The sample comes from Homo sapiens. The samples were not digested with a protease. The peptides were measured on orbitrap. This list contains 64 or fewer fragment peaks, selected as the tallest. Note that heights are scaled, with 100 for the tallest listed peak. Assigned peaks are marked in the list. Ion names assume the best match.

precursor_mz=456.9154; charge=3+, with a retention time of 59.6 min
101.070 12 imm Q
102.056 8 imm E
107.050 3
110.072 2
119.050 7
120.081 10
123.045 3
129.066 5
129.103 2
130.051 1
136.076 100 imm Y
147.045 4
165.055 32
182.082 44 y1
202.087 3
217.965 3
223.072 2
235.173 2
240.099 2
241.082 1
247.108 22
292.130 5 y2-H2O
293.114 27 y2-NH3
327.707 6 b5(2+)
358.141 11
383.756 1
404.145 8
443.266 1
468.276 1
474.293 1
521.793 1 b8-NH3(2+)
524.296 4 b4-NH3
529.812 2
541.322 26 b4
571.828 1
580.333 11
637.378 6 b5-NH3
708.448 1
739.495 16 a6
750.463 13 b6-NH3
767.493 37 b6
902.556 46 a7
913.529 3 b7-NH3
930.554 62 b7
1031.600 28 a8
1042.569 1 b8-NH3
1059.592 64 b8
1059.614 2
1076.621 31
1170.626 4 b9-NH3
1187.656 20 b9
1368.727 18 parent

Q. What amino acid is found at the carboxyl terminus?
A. Tyrosine, written Y.

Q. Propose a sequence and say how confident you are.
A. RIRDLLYEQY, probability 99%

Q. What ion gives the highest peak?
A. That peak, m/z 136.076, is imm Y: the immonium ion of tyrosine.

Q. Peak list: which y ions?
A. y1.

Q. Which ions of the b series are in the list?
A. b4, b5, b6, b7, b8 and b9.

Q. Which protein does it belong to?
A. Cleavage and polyadenylation specificity factor subunit 2 (CPSF2, Q9P2I0), residues 770 to 779.